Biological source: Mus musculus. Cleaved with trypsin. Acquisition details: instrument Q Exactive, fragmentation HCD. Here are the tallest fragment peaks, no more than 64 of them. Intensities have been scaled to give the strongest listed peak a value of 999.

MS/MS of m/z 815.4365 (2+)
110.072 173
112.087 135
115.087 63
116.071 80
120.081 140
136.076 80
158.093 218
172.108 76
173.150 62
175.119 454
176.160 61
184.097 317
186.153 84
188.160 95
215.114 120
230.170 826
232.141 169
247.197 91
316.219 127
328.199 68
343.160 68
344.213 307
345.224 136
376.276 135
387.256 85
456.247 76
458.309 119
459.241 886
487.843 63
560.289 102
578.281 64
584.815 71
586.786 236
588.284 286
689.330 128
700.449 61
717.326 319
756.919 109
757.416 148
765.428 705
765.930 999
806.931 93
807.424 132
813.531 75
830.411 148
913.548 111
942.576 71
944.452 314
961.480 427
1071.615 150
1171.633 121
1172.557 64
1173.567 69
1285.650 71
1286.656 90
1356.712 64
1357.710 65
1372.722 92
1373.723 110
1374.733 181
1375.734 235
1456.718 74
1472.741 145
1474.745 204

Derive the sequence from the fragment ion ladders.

The precursor, m/z 815.4365 with charge state 2+, has neutral mass 1628.858 Da.

Take water plus a proton (19.018) as the start and read the y series from the C-terminus:
y1 175.119: +156.101 = R
y2 232.141: +57.022 = G
y3 345.224: +113.083 = L/I
y4 458.309: +113.085 = L/I
y 913.548: +455.239 = an unread stretch
y 1171.633: +258.085 = a mass that would fit E + E
y 1286.656: +115.023 = D
From the last y ion to the whole peptide (MH+): 343.21 = N with the terminal +229.16

The b series goes from the N-terminus, and its starting value is a proton (1.007):
b1 344.213: +343.206 = N with the terminal +229.16
b2 459.241: +115.028 = D
b3 588.284: +129.043 = E
b4 717.326: +129.042 = E
b5 830.411: +113.085 = L/I
b6 944.452: +114.041 = N
b 1172.557: +228.105 = a mass that would fit D + L/I, or E + V, or M + P, or N + N
b 1285.650: +113.093 = L/I
The gap from the last b ion to the whole peptide (MH+, less water) is 326.21, which corresponds to an unread stretch

The steps fix [+229.1629]-NDEELN<228.105>LLGR, where a mass stands for residues that they leave open. L = Leu or Ile.

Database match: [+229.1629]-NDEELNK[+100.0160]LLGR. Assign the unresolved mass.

K[+100.0160] weighs 228.111, for the gap of 228.105.
Calculated mass 1628.857 Da; observed 1628.858 Da.

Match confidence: 90%
Identified fragments: 112.09 -> immonium R-NH3, 158.09 -> y1-NH3, 175.12 -> y1, 215.11 -> y2-NH3, 230.17 -> tag ion, 232.14 -> y2, 316.22 -> a1, 328.20 -> y3-NH3, 344.21 -> b1, 345.22 -> y3, 456.25 -> internal LNK[+100.0160], 458.31 -> y4, 459.24 -> b2, 560.29 -> a3, 586.79 -> b7++, 588.28 -> b3, 689.33 -> a4, 717.33 -> b4, 806.93 -> p-NH3++, 830.41 -> b5, 913.55 -> y7, 944.45 -> b6, 1171.63 -> y9, 1172.56 -> b7, 1173.57 -> b7 M+1, 1285.65 -> b8, 1286.66 -> y10